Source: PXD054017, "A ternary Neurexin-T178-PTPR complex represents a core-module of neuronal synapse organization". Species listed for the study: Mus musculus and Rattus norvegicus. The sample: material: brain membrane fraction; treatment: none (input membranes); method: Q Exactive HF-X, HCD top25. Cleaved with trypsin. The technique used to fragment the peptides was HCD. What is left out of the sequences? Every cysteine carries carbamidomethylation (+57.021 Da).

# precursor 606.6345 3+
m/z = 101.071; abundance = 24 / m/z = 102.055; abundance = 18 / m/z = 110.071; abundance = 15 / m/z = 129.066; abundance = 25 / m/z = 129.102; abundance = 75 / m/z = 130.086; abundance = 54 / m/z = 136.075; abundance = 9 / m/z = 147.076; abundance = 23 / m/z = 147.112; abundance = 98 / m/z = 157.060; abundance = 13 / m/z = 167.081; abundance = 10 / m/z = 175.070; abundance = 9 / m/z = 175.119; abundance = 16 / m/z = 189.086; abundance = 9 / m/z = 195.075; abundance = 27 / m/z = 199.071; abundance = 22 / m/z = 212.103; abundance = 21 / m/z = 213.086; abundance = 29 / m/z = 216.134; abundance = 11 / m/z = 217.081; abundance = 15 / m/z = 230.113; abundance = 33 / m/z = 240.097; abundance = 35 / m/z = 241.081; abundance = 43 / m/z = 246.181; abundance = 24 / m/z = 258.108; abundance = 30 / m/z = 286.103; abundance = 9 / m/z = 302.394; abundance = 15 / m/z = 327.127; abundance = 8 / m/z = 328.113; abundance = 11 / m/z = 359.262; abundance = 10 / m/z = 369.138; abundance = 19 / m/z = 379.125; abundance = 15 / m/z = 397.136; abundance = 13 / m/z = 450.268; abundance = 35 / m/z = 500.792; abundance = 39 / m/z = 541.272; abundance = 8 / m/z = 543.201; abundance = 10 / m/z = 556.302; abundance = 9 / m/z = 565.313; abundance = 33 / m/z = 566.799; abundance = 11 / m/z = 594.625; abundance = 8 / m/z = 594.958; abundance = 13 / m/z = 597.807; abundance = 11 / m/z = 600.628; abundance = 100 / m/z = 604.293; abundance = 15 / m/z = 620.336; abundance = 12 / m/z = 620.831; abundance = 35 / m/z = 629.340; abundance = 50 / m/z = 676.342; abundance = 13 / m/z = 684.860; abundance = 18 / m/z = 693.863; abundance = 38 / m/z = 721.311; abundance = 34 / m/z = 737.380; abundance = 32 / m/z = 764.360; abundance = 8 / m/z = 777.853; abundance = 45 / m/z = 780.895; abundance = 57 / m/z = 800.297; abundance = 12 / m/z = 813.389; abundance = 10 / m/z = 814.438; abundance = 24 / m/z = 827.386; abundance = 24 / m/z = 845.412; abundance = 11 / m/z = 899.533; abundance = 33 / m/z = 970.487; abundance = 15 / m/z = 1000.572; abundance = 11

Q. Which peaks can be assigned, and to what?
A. y1 at 147.112; y2 at 246.181; y3 at 359.262; y8 at 899.533; y8(2+) at 450.268; y9 at 1000.572; y9(2+) at 500.792; y10(2+) at 565.313; y11(2+) at 629.340; y12(2+) at 693.863; y13(2+) at 737.380; y14(2+) at 780.895; y15(2+) at 845.412; b2 at 258.108; y1-H2O at 129.102; y1-NH3 at 130.086; y10-H2O(2+) at 556.302; y11-H2O(2+) at 620.336; y11-NH3(2+) at 620.831; y12-H2O(2+) at 684.860; b2-H2O at 240.097; b2-NH3 at 241.081; b3-H2O at 327.127; b3-NH3 at 328.113; b5-H2O at 543.201; b7-H2O at 800.297; b13-H2O(2+) at 721.311; b14-H2O(2+) at 777.853; b15-H2O(2+) at 827.386; a1 at 101.071; a2 at 230.113; precursor-H2O(3+) at 600.628; int(SS-CO) at 147.076; int(SS-H2O) at 157.060; int(SS) at 175.070; int(ES-CO) at 189.086; int(ES-H2O) at 199.071; int(ES) at 217.081; int(PTRGE) at 541.272; imm. E at 102.055

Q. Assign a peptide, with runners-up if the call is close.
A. QESSEQETPTRGELVK (0.99)